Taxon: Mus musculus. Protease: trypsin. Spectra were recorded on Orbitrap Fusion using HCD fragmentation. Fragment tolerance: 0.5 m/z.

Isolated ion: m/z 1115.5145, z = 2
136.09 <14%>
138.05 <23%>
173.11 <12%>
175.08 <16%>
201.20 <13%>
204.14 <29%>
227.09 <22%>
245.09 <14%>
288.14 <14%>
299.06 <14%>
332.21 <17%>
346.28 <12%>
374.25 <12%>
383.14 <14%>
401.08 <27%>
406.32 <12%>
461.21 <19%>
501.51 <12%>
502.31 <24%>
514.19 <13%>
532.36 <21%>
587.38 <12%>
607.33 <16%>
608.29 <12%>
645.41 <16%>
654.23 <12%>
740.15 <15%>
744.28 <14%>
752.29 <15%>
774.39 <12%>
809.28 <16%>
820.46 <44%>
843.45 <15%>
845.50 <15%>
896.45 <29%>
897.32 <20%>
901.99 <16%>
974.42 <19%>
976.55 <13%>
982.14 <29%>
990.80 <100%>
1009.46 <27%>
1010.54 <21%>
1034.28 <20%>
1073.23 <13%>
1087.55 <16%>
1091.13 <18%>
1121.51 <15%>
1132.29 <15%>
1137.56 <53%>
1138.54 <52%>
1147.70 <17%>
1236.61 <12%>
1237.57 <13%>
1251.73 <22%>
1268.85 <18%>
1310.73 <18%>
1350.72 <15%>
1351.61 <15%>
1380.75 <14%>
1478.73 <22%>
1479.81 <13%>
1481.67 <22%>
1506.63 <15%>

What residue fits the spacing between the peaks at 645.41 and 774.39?
Taking the difference yields 128.98, in agreement with glutamate (E), residue mass 129.04.

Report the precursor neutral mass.
It comes to 2229.014 Da, via (m/z − 1.00728) × 2.

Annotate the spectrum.
  990.80 y17++
  1137.56 y10+
  1478.73 y13+
  532.36 y5+
  1034.28 y18++
  974.42 y9+
  461.21 y4+
  332.21 y3+
  645.41 y6+
  1350.72 y12+
  1351.61 y12+ iso1
  845.50 y8+
  752.29 b6+
  740.15 y13++
  1479.81 y13+ iso1
  1236.61 y11+
  774.39 y7+

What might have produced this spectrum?
YSPEFQQNVYEAELAENAK
ID confidence: confident

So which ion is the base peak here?
The peak at m/z 990.80 comes from y17++, that is, the last 17 residues (PEFQQNVYEAELAENAK), charge 2+.